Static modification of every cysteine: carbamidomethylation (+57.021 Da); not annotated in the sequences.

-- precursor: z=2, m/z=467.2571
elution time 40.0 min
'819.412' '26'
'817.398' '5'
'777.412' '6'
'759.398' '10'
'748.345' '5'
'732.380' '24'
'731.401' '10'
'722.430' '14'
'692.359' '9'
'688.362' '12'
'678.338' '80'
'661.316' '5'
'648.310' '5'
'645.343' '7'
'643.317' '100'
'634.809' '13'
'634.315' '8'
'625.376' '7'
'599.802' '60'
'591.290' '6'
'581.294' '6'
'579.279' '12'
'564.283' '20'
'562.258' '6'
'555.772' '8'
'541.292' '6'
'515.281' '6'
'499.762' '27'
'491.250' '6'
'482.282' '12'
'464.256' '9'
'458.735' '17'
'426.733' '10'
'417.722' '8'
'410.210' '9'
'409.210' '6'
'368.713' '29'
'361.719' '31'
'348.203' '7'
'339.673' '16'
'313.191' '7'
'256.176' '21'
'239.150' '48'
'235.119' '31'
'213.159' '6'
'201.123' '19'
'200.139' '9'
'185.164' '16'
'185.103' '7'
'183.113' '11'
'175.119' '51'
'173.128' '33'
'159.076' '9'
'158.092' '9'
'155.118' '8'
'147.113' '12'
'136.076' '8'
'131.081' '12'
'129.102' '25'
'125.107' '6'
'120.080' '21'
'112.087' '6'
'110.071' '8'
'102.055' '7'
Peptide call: VRPGMFAR (near certain)
Error: -1.9 ppm | Bonds covered: 5 of 7 | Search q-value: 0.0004 | Stretches of unproven order: P3-M5
Fragment matches:
m/z 678.338: y6
m/z 175.119: y1
m/z 239.150: b2-NH3
m/z 256.176: b2
m/z 120.080: imm(F)
m/z 339.673: y6^2
m/z 688.362: b6
m/z 731.401: a7
m/z 759.398: b7
m/z 158.092: y1-NH3
m/z 417.722: y7^2
m/z 541.292: b5
m/z 112.087: imm(R-NH3)
m/z 409.210: y7-NH3^2
m/z 661.316: y6-NH3

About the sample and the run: Pellets and lyophilized supernatants were lysed in SDS/TEAB, reduced with DTT, alkylated with IAA and trypsin-digested on S-Trap columns. 1D nanoLC-MS/MS ran on a 75 cm C18 column with a 140 min gradient on an Orbitrap Exploris 480, top-15 DDA. The protein sample was treated with trypsin for digestion. Fragment spectra were generated by HCD and measured on Orbitrap Exploris 480.